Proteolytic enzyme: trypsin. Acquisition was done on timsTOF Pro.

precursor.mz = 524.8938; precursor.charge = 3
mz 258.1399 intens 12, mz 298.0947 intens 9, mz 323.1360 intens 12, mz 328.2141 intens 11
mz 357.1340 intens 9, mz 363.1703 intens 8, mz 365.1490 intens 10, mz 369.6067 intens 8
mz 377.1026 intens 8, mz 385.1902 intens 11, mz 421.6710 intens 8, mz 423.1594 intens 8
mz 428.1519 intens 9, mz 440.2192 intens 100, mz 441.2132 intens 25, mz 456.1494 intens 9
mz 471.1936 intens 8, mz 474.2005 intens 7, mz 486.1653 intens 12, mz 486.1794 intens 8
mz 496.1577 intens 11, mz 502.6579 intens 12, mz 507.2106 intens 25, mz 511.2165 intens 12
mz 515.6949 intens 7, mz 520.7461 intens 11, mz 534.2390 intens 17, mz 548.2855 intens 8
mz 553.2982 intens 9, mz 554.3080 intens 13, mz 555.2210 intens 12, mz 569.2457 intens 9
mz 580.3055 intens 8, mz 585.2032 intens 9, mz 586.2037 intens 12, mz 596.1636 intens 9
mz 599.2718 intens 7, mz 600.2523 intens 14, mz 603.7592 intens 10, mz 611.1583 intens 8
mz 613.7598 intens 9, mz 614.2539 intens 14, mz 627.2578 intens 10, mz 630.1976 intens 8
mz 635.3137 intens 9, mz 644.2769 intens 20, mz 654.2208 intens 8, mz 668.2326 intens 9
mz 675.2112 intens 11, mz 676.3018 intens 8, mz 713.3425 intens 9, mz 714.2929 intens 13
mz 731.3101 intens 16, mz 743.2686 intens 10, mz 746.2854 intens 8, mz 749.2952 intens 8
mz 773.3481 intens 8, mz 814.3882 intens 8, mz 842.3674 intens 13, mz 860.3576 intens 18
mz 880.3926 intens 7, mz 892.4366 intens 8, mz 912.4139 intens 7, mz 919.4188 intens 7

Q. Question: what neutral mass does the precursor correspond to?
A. 1571.660 Da; that is (m/z − 1.00728) times 3.

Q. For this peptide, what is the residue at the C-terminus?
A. That is lysine (K).

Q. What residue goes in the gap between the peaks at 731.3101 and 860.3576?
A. Spacing 129.0475 -> glutamate (E), residue mass 129.0426.

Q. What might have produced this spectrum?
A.
* RAPDIC[+57.0215]ESHC[+57.0215]AEK | secure

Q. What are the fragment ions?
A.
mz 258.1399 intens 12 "y(2)-H2O", mz 298.0947 intens 9 "unassigned", mz 323.1360 intens 12 "unassigned", mz 328.2141 intens 11 "unassigned"
mz 357.1340 intens 9 "unassigned", mz 363.1703 intens 8 "unassigned", mz 365.1490 intens 10 "unassigned", mz 369.6067 intens 8 "unassigned"
mz 377.1026 intens 8 "unassigned", mz 385.1902 intens 11 "unassigned", mz 421.6710 intens 8 "y(7)-H2O 2+", mz 423.1594 intens 8 "unassigned"
mz 428.1519 intens 9 "unassigned", mz 440.2192 intens 100 "b(4)", mz 441.2132 intens 25 "unassigned", mz 456.1494 intens 9 "unassigned"
mz 471.1936 intens 8 "unassigned", mz 474.2005 intens 7 "unassigned", mz 486.1653 intens 12 "unassigned", mz 486.1794 intens 8 "unassigned"
mz 496.1577 intens 11 "unassigned", mz 502.6579 intens 12 "unassigned", mz 507.2106 intens 25 "y(4)", mz 511.2165 intens 12 "unassigned"
mz 515.6949 intens 7 "unassigned", mz 520.7461 intens 11 "unassigned", mz 534.2390 intens 17 "unassigned", mz 548.2855 intens 8 "unassigned"
mz 553.2982 intens 9 "b(5)", mz 554.3080 intens 13 "unassigned", mz 555.2210 intens 12 "unassigned", mz 569.2457 intens 9 "unassigned"
mz 580.3055 intens 8 "unassigned", mz 585.2032 intens 9 "unassigned", mz 586.2037 intens 12 "unassigned", mz 596.1636 intens 9 "unassigned"
mz 599.2718 intens 7 "unassigned", mz 600.2523 intens 14 "unassigned", mz 603.7592 intens 10 "unassigned", mz 611.1583 intens 8 "unassigned"
mz 613.7598 intens 9 "b(10) 2+", mz 614.2539 intens 14 "unassigned", mz 627.2578 intens 10 "y(5)-NH3", mz 630.1976 intens 8 "unassigned"
mz 635.3137 intens 9 "unassigned", mz 644.2769 intens 20 "y(5)", mz 654.2208 intens 8 "unassigned", mz 668.2326 intens 9 "unassigned"
mz 675.2112 intens 11 "unassigned", mz 676.3018 intens 8 "unassigned", mz 713.3425 intens 9 "b(6)", mz 714.2929 intens 13 "y(6)-NH3"
mz 731.3101 intens 16 "y(6)", mz 743.2686 intens 10 "unassigned", mz 746.2854 intens 8 "unassigned", mz 749.2952 intens 8 "unassigned"
mz 773.3481 intens 8 "unassigned", mz 814.3882 intens 8 "unassigned", mz 842.3674 intens 13 "b(7)", mz 860.3576 intens 18 "y(7)"
mz 880.3926 intens 7 "unassigned", mz 892.4366 intens 8 "unassigned", mz 912.4139 intens 7 "unassigned", mz 919.4188 intens 7 "unassigned"

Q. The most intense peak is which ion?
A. The identity of the m/z 440.2192 peak is b(4): the first 4 residues (RAPD), charge 1+.

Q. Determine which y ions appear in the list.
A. y4, y5, y6 and y7.

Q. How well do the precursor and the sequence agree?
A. Theoretical m/z 524.9013; mass error -14.3 ppm.